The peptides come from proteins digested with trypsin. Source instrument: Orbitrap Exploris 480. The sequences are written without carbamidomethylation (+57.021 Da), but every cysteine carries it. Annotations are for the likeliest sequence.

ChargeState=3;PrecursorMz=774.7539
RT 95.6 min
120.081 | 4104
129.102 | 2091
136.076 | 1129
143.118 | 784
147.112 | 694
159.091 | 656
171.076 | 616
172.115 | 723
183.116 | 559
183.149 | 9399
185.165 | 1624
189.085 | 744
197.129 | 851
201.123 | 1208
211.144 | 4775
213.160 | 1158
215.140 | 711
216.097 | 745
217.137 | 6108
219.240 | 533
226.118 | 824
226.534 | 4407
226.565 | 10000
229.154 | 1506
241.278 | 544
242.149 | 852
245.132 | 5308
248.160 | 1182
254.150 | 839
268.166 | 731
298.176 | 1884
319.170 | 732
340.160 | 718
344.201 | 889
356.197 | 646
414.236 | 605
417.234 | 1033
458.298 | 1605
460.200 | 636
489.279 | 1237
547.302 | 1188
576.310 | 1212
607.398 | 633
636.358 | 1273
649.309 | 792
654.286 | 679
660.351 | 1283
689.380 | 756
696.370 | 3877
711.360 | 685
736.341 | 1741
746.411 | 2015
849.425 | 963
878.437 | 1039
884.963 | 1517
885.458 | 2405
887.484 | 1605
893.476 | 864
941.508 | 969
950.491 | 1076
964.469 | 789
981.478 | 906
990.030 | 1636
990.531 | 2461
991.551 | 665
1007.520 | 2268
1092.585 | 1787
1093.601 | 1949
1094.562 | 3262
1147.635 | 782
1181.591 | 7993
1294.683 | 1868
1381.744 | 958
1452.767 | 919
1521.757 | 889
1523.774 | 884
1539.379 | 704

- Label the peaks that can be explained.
  Imm-F 120.081
y1-H2O 129.102
y1 147.112
a2 217.137
b2 245.132
y2 248.160
PLG internal 268.166
b3 344.201
LGKD internal 414.236
y4 458.298
y19(3+) 660.351
y17(2+) 884.963
y17(2+)+i 885.458
y8 887.484
b10 941.508
y19(2+) 990.030
y19(2+)+i 990.531
y10 1147.635
y12 1381.744
y13 1452.767

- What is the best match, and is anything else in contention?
  #1 MIVPLGSTAASFFLGKDEPITK (99%)